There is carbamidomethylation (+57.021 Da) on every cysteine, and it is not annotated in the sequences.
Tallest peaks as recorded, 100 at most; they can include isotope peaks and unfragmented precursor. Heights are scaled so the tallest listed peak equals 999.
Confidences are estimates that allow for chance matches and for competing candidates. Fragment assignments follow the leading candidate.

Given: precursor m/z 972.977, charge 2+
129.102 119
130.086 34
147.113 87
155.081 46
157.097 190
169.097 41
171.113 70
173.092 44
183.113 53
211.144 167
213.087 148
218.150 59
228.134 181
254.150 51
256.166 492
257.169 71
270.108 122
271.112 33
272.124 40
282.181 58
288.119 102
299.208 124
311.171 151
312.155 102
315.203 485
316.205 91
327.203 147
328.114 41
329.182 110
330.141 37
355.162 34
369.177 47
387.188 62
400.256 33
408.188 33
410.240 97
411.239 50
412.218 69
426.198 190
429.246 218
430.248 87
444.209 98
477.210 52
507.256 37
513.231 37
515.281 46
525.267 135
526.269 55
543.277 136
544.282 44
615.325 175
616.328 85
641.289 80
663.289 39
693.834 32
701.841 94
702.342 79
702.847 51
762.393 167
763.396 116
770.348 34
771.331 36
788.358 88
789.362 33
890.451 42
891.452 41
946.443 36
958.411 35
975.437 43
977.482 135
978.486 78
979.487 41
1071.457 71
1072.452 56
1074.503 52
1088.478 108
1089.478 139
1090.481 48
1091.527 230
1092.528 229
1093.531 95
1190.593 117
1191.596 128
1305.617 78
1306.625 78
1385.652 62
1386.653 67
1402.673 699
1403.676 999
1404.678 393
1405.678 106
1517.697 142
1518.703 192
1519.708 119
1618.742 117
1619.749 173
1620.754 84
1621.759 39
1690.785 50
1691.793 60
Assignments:
ion	m/z
a2	129.102
y1-NH3	130.086
y1	147.113
int AT-H2O	155.081
b2	157.097
int PA	169.097
int VA	171.113
int AT	173.092
int DP	213.087
y2	218.150
int GVA	228.134
b3	256.166
b3 iso1	257.169
int ATD-H2O	270.108
int ATD-H2O iso1	271.112
int ATD	288.119
a4	299.208
int PDV	312.155
y3	315.203
y3 iso1	316.205
b4	327.203
int DPD	328.114
int GVAT	329.182
int NSQ	330.141
int VATD	387.188
b5-H2O	410.240
b5-H2O iso1	411.239
y4-NH3	412.218
int PDVN	426.198
y4	429.246
y4 iso1	430.248
int NSQF	477.210
int PDVNS	513.231
a6	515.281
b6-H2O	525.267
b6-H2O iso1	526.269
b6	543.277
b6 iso1	544.282
y5	615.325
y5 iso1	616.328
int PDVNSQ	641.289
y12^2+	701.841
y12^2+ iso1	702.342
y12^2+ iso2	702.847
y6	762.393
y6 iso1	763.396
y7	890.451
y7 iso1	891.452
y8	977.482
y8 iso1	978.486
y8 iso2	979.487
y9-NH3	1074.503
y9	1091.527
y9 iso1	1092.528
y9 iso2	1093.531
y10	1190.593
y10 iso1	1191.596
y11	1305.617
y11 iso1	1306.625
y12-NH3	1385.652
y12-NH3 iso1	1386.653
y12	1402.673
y12 iso1	1403.676
y12 iso2	1404.678
y12 iso3	1405.678
y13	1517.697
y13 iso1	1518.703
y13 iso2	1519.708
y14	1618.742
y14 iso1	1619.749
y14 iso2	1620.754
y14 iso3	1621.759
Peptide matches:
- VGVATDPDVNSQFWNPAK [99%]
Modified residues: none | Elemental formula: C87H129N23O28 | Theoretical neutral mass: 1943.9377 Da | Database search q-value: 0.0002 | Observed mass: 1943.939 Da | Order taken from the database: V1-G2

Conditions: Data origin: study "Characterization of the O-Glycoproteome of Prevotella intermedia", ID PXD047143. Sample: Prevotella intermedia ATCC 25611 = DSM 20706. Conditions of this sample: strain: ATCC 25611. The digestion used trypsin. The measurements were made on Orbitrap Fusion Lumos.